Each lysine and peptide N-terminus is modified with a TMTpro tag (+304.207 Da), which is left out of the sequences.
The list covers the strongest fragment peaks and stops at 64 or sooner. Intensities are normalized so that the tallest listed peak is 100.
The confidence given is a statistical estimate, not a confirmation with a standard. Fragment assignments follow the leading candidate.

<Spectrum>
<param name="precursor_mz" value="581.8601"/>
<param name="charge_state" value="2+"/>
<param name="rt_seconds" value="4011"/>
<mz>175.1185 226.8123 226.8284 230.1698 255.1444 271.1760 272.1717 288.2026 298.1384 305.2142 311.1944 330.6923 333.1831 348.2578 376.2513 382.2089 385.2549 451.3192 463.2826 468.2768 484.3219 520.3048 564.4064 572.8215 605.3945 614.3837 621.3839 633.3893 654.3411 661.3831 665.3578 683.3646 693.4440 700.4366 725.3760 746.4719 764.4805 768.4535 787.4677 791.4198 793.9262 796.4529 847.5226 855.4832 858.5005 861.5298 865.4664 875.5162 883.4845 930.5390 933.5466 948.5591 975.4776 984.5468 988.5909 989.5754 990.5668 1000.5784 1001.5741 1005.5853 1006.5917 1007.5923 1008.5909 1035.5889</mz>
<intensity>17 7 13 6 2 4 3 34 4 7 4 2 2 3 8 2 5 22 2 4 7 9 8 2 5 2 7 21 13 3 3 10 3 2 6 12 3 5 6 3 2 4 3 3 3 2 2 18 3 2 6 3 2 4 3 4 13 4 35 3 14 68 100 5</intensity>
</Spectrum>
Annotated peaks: 175.12 y1 +R, 288.20 y2 +L, 700.44 y6, 787.47 y7 +S, 376.25 b1 +A, 463.28 b2 +S, 520.30 b3 +G, 633.39 b4 +L, 746.47 b5 +L, 875.52 b6 +E, 988.59 b7 +L, 271.18 y2-NH3, 348.26 a1, 605.39 a4, 847.52 a6, 305.21 tag ion
Ranked matches:
1) ASGLLELR, near certain, 99%
Formula: C45[13C]7H92N12[15N]2O15 | Precursor error: +1.2 ppm
Further peaks fit a co-eluting peptide: AYDAYSFHVLPR, 3+, precursor 581.64. Ions: 272.17 y2, 385.25 y3, 484.32 y4, 621.38 y5, 654.34 b3, 725.38 b4, 768.45 y6, 855.48 y7, 975.48 b6

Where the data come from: The proteins underwent trypsin digestion. Analysis was carried out on Orbitrap Fusion Lumos.